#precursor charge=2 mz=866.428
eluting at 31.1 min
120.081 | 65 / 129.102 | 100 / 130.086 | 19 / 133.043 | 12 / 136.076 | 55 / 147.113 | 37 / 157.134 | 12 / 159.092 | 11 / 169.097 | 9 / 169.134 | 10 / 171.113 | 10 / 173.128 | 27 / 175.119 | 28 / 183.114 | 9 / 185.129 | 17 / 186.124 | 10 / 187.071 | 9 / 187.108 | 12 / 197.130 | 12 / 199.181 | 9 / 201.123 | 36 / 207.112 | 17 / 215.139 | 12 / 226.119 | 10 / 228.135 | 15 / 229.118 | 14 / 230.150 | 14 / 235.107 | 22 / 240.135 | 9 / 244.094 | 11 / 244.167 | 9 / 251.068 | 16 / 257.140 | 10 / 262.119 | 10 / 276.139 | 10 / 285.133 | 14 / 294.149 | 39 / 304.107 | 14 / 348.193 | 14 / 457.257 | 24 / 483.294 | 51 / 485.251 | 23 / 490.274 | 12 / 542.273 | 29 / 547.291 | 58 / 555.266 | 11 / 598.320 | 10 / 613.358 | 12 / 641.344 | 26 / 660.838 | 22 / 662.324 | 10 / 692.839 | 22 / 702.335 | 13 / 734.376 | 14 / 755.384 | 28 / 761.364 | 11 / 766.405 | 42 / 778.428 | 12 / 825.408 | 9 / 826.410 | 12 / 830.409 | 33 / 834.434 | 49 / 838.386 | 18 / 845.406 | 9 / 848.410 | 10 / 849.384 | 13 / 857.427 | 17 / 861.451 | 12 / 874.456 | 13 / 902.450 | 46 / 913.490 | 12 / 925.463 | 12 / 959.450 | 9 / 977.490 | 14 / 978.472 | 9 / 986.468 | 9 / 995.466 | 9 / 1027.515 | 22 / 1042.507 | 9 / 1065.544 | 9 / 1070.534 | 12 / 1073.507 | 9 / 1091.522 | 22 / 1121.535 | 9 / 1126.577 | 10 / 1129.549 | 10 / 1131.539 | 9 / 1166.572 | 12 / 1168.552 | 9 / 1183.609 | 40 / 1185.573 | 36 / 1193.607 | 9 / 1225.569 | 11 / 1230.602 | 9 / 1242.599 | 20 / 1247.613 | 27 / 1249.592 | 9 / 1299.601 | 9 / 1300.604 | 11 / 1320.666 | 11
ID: SIFHGVNFPADGPVM[Oxidation]K (99%)
Monoisotopic mass: 1730.8450 Da; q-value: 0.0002; Residues whose order the peaks leave open: S1-I2, P9-A10, P13-V14
Ion assignments:
| m/z | ion |
|---|---|
| 120.081 | imm(F) |
| 129.102 | y1-H2O |
| 130.086 | y1-NH3 |
| 147.113 | y1 |
| 173.128 | a2 |
| 183.114 | b2-H2O |
| 201.123 | b2 |
| 230.150 | y2-CH4SO |
| 244.094 | internal ADG |
| 276.139 | y2-H2O |
| 294.149 | y2 |
| 348.193 | b3 |
| 457.257 | a4 |
| 483.294 | y5-CH4SO |
| 485.251 | b4 |
| 490.274 | y4 |
| 542.273 | b5 |
| 547.291 | y5 |
| 598.320 | y6-CH4SO |
| 641.344 | b6 |
| 660.838 | y13-CH4SO^2+ |
| 662.324 | y6 |
| 692.839 | y13^2+ |
| 755.384 | b7 |
| 830.409 | y8 |
| 834.434 | prec-CH4SO^2+ |
| 857.427 | prec-H2O^2+ |
| 874.456 | a8 |
| 902.450 | b8 |
| 1070.534 | b10 |
| 1073.507 | y10-H2O |
| 1091.522 | y10 |
| 1168.552 | b11-NH3 |
| 1183.609 | y12-CH4SO |
| 1185.573 | b11 |
| 1225.569 | b12-NH3 |
| 1242.599 | b12 |
| 1247.613 | y12 |
| 1320.666 | y13-CH4SO |

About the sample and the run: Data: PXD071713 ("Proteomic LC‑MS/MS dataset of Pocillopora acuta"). The biological material was derived from Pocillopora acuta. Experimental condition: material: whole larvae (pool of 10); time: planula larva. The digest was prepared with trypsin. Spectra from Q Exactive HF, fragmentation method HCD.